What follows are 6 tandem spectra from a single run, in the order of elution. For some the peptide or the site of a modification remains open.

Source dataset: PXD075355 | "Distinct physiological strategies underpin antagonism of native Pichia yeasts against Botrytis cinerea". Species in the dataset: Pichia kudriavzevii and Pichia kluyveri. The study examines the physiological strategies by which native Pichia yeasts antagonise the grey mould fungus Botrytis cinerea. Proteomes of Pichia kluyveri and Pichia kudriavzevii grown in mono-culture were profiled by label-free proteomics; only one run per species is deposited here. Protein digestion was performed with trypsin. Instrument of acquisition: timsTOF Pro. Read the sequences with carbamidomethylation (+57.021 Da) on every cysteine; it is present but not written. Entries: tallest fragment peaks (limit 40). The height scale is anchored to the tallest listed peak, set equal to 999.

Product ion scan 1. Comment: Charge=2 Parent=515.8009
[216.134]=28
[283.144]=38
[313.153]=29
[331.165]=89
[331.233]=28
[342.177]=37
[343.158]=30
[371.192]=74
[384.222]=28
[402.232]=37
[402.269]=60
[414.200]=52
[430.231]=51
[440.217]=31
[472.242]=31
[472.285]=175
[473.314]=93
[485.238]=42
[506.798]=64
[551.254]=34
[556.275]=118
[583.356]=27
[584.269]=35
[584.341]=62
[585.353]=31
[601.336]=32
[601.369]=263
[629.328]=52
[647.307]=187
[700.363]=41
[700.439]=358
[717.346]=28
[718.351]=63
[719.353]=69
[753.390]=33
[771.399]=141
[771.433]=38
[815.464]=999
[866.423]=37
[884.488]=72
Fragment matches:
- 331.23: y3
- 402.27: y4
- 473.31: y5
- 601.37: y6
- 700.44: y7
- 815.46: y8
- 472.29: y9(2+)
- 216.13: b2
- 331.17: b3
- 430.23: b4
- 629.33: b6
- 700.36: b7
- 771.40: b8
- 884.49: b9
- 584.34: y6-NH3
- 313.15: b3-H2O
- 342.18: b7-NH3(2+)
- 753.39: b8-H2O
- 601.34: a6
- 506.80: precursor-H2O(2+)
- 414.20: int DVQA
Match: SKDVQAAAIK [0.99]
Mods: none | Error: +5.2 ppm | Bond coverage: 9 of 9 | Observed mass: 1029.587 Da

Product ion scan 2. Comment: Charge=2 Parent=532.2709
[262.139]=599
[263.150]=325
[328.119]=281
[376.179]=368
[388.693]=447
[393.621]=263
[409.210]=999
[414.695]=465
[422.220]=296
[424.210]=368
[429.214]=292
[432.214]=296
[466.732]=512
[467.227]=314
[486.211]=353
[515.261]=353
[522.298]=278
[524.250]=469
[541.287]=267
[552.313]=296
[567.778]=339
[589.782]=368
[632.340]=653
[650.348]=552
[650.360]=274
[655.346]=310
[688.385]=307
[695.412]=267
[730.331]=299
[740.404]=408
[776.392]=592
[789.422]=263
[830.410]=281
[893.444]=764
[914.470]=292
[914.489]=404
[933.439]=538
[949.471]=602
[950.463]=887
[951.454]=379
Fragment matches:
- 262.14: y2
- 409.21: y3
- 522.30: y4
- 650.35: y5
- 893.44: y7
- 950.46: y8
- 655.35: b6
- 632.34: y5-H2O
- 933.44: y8-NH3
- 466.73: y8-H2O(2+)
- 467.23: y8-NH3(2+)
- 524.25: b5-H2O
Match: LGNQ(deam)QLFDK [0.65] / LGN(deam)QQLFDK [0.20]
These differ only in where the modification sits.
Observed mass: 1062.527 Da

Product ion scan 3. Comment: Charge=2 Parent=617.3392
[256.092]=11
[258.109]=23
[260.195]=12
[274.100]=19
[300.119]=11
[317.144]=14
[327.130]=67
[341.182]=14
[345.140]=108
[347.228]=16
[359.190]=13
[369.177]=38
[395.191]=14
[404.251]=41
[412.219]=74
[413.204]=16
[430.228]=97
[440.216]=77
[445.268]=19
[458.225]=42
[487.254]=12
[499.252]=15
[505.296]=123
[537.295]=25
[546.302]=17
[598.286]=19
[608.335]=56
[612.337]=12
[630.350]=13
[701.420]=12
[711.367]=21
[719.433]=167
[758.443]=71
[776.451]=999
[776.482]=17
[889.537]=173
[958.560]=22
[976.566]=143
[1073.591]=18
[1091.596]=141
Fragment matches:
- 260.20: y2
- 347.23: y3
- 404.25: y4
- 505.30: y5
- 719.43: y7
- 776.45: y8
- 889.54: y9
- 445.27: y9(2+)
- 976.57: y10
- 1091.60: y11
- 546.30: y11(2+)
- 258.11: b3
- 345.14: b4
- 458.23: b5
- 701.42: y7-H2O
- 758.44: y8-H2O
- 958.56: y10-H2O
- 1073.59: y11-H2O
- 537.30: y11-H2O(2+)
- 327.13: b4-H2O
- 440.22: b5-H2O
- 598.29: b7-H2O
- 711.37: b8-H2O
- 317.14: a4
- 430.23: a5
- 608.34: precursor-H2O(2+)
- 359.19: int SIGT
Match: AADSIGTITGSLK [0.99]
Mods: none | Error: +2.1 ppm | Bond coverage: 9 of 12 | Protein: Cell wall protein ECM33 (BOH78_2174, A0A099P168) | Position in protein: 104-116 | Observed mass: 1232.664 Da

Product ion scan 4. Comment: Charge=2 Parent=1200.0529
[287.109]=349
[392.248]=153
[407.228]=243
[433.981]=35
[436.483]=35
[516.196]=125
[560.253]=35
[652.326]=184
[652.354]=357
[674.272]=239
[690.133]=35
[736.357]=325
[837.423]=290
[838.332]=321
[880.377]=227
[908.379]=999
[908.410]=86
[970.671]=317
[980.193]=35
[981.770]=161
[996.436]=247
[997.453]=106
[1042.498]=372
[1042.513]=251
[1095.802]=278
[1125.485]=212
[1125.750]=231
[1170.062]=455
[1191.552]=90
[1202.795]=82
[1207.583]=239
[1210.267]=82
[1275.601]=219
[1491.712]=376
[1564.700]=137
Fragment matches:
- 652.33: y5
- 996.44: y8
- 1125.49: y9
- 1491.71: y13
- 674.27: b6
- 908.38: b8
- 880.38: a8
Match: WSPTDSYAPGIVECPSYLNDK [0.85] / anything else [0.15]
Mods: only the fixed ones | Error: +5.2 ppm | Bond coverage: 5 of 20 | Observed mass: 2398.091 Da

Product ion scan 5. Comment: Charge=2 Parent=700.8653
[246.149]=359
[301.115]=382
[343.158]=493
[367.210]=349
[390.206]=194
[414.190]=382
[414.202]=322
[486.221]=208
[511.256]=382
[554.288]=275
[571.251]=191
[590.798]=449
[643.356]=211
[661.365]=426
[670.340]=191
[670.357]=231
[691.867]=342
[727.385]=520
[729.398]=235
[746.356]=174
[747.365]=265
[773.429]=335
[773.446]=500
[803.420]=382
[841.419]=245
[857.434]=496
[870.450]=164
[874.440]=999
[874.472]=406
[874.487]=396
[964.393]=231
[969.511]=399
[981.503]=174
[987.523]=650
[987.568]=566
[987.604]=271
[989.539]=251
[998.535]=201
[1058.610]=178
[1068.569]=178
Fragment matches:
- 486.22: y4
- 670.36: y6
- 727.39: y7
- 874.44: y8
- 987.52: y9
- 643.36: y12(2+)
- 301.12: b3
- 414.20: b4
- 969.51: y9-H2O
- 691.87: precursor-H2O(2+)
Match: N(deam)ANILFGAIDHSK [0.90] / NAN(deam)ILFGAIDHSK [0.10]
These differ only in where the modification sits.
Mods: deamidation on N1 | Error: +4.6 ppm | Bond coverage: 7 of 12 | Observed mass: 1399.716 Da

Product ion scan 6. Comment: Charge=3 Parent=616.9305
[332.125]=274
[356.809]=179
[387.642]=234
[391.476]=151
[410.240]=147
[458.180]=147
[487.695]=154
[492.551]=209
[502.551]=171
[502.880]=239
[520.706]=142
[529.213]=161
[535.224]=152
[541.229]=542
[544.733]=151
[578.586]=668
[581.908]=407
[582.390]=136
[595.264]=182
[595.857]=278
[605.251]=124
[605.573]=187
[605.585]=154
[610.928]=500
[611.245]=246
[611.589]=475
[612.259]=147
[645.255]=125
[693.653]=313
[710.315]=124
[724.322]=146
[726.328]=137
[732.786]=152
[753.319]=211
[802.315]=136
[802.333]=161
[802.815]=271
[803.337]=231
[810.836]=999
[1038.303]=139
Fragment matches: nothing assigned
Match: unassigned
Observed mass: 1847.770 Da